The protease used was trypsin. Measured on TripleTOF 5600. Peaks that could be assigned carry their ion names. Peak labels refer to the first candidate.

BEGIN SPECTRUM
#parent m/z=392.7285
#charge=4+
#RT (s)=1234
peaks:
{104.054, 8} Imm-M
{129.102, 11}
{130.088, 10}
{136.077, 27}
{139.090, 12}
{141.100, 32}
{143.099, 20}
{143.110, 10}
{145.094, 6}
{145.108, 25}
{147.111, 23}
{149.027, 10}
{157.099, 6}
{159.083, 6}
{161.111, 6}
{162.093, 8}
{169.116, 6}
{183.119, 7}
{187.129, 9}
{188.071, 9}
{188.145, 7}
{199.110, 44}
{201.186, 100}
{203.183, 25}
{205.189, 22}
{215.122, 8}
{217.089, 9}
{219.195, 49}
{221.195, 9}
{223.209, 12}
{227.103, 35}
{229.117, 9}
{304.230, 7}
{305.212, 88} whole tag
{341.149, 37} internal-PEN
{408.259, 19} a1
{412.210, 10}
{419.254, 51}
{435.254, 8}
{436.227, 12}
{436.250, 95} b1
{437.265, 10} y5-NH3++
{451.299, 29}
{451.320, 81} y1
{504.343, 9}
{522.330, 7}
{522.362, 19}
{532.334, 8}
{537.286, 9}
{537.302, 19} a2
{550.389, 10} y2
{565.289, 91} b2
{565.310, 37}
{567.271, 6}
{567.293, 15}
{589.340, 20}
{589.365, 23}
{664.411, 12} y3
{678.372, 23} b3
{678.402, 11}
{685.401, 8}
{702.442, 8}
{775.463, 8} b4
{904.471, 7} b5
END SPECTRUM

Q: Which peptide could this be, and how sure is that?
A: [iTRAQ8plex]-MEIPENVK[iTRAQ8plex]
Estimated probability: 0.99

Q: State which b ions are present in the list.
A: b1, b2, b3, b4 and b5.

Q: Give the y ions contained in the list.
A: y1, y2 and y3.

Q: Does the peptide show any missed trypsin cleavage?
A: No missed sites.

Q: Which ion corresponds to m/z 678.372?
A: m/z 678.372 corresponds to b3, i.e. the first 3 residues (MEI), charge 1+.